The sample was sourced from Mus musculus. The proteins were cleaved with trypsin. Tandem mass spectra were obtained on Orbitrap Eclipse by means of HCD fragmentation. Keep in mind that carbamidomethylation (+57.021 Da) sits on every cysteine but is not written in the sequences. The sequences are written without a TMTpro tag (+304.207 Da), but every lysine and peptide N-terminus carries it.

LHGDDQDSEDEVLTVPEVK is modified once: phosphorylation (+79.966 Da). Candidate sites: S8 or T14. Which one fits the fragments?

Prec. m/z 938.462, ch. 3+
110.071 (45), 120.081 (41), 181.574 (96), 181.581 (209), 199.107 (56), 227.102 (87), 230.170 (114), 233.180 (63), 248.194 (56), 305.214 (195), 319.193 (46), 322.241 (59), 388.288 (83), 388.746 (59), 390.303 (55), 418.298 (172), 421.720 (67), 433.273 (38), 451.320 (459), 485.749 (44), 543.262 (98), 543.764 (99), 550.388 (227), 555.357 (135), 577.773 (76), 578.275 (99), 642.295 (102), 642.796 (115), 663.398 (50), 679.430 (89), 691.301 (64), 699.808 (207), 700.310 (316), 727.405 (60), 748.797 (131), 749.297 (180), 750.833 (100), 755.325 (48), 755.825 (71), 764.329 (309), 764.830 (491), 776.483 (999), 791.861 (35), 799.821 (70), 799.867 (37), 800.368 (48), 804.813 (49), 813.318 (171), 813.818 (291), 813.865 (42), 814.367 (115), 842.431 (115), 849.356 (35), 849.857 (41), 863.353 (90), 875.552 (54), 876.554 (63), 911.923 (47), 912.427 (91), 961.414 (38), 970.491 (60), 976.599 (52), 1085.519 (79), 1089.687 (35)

S8 is the modified position, so the peptide reads LHGDDQDS[+79.9663]EDEVLTVPEVK. ion(s): b10++ at 748.797, b11++ at 813.318 and y6+ at 976.599 | fits: S8 | does not fit: T14.

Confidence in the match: 99%
Ions assigned: y1+ (451.320); y2+ (550.388); y3+ (679.430); y4+ (776.483); y4++ (388.746); y5+ (875.552); y6+ (976.599); y7+ (1089.687); b1+ (418.298); b2+ (555.357); b4+ (727.405); b5+ (842.431); b5++ (421.720); b6+ (970.491); b6++ (485.749); b7+ (1085.519); b7++ (543.262); b10++ (748.797); b11++ (813.318); b8-H3PO4++ (577.773); b9-H3PO4++ (642.295); b10-H3PO4++ (699.808); b11-H3PO4++ (764.329); b12-H3PO4++ (813.865); b14-NH3++ (961.414); a1+ (390.303); internal-PE-CO (199.107); internal-PE (227.102); imm H (110.071); intact tag (305.214); b7++ 13C (543.764); b8-H3PO4++ 13C (578.275); b9-H3PO4++ 13C (642.796); b10-H3PO4++ 13C (700.310); b10++ 13C (749.297); b11-H3PO4++ 13C (764.830); b11++ 13C (813.818)